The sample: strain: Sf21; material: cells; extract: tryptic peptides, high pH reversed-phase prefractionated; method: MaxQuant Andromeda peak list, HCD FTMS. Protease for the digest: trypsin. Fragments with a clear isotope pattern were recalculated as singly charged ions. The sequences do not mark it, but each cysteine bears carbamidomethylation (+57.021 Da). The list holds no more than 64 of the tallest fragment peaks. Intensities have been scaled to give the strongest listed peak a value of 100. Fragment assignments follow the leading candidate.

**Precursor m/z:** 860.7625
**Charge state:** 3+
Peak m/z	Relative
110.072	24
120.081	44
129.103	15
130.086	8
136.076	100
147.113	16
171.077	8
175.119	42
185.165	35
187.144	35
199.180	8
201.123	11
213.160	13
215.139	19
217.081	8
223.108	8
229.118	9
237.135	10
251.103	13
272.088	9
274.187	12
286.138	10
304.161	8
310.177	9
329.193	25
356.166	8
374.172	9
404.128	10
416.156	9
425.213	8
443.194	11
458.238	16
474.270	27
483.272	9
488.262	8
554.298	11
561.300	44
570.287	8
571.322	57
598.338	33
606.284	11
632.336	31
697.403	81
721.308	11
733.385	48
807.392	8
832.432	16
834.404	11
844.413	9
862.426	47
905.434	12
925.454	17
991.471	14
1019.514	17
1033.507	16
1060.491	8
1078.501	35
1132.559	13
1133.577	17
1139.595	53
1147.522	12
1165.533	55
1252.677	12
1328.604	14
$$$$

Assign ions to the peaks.
y1 +R 175.119, y2 +E 304.161, y4 +GL 474.270, y5 +S 561.300, y6 +A 632.336, y7 +T 733.385, y8 +E 862.426, y9 +E 991.471, y10 +S 1078.501, y11 +S 1165.533, y12 +Y 1328.604, b2 +TL 215.139, b5 +FVH 598.338, b6 +V 697.403, b10 1139.595, b11 +I 1252.677, y8-H2O 844.413, y11-H2O 1147.522, a2 187.144, internal-DI-CO 201.123, internal-SE 217.081, internal-YS-CO 223.108, internal-DI 229.118, internal-VH 237.135, internal-YS 251.103, internal-PVMD 443.194, internal-FVHV 483.272, imm H 110.072, imm F 120.081, imm Y 136.076

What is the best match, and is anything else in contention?
TLFVHVPVMDIYSSEETASGLER
Assignment confidence: 0.99